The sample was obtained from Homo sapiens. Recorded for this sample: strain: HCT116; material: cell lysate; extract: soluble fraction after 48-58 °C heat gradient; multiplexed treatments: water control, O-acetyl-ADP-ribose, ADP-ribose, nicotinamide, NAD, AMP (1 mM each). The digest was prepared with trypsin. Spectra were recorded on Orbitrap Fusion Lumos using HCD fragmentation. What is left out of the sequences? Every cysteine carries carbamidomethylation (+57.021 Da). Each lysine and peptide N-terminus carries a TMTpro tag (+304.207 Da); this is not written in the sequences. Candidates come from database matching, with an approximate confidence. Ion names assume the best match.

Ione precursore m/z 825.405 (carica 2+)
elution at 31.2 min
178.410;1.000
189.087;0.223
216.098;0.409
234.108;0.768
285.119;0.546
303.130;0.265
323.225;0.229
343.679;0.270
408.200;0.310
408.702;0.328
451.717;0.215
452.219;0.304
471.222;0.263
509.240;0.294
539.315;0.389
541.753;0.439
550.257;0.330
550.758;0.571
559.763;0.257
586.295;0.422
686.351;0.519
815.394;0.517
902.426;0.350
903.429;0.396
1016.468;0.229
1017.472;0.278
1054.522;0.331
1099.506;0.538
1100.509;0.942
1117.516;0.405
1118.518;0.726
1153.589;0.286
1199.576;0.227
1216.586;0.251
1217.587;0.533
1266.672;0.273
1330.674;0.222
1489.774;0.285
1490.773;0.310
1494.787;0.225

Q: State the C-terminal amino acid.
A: N = asparagine.

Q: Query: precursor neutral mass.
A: In daltons, 1648.795, from (m/z − 1.00728) × 2.

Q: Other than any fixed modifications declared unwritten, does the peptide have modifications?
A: Yes. Reportable: oxidation on M3.

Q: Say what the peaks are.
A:
234.108 → y2
539.315 → b2
686.351 → b3
815.394 → b4
902.426 → b5
1016.468 → b7
1117.516 → b8
1216.586 → b9
216.098 → y2-H2O
303.130 → y3-H2O
1099.506 → b8-H2O
903.429 → b5 isotope
1017.472 → b7 isotope

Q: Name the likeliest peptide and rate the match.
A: SFM(ox)ESGGTVLSTN 99%

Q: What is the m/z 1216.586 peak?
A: m/z 1216.586: b9, the first 9 residues (SFMESGGTV), charge 1+.